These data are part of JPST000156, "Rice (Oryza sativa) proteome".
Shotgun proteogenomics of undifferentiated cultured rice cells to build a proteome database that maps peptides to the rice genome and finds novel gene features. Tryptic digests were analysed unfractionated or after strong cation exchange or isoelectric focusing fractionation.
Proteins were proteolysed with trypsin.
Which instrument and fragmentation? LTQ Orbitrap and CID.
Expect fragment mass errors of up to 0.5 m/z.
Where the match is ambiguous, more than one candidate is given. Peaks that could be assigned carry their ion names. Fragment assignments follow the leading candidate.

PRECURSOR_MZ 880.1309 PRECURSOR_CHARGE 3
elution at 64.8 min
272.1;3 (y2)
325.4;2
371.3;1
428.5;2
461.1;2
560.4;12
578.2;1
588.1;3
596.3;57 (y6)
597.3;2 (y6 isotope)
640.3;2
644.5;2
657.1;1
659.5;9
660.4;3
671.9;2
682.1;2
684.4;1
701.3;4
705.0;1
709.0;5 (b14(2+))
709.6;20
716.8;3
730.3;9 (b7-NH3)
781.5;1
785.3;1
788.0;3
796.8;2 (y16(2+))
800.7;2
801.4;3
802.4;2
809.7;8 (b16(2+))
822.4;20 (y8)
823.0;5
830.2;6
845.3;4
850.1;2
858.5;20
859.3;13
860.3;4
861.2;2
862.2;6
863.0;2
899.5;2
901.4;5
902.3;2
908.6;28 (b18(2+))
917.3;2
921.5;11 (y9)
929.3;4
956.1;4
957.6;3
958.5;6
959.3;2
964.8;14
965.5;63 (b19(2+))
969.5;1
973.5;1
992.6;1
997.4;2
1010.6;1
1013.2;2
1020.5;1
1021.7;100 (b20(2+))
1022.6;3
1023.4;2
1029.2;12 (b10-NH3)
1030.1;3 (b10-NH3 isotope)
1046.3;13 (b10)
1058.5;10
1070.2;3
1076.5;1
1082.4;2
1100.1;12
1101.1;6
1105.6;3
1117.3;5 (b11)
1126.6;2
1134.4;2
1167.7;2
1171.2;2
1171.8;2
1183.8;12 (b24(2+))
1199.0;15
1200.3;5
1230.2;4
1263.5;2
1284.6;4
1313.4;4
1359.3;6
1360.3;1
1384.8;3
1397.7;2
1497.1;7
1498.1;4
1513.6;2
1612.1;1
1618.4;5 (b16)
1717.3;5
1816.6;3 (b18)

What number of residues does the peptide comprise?
The peptide is 26 residues long.

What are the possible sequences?
GFVGEEQLGEALEGSDVVIIPAGVPR
Conf.: 0.99

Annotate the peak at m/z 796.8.
The annotation at m/z 796.8 is y16(2+), which stands for the last 16 residues (ALEGSDVVIIPAGVPR), charge 2+.

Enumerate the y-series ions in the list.
y2, y6, y8, y9 and y16.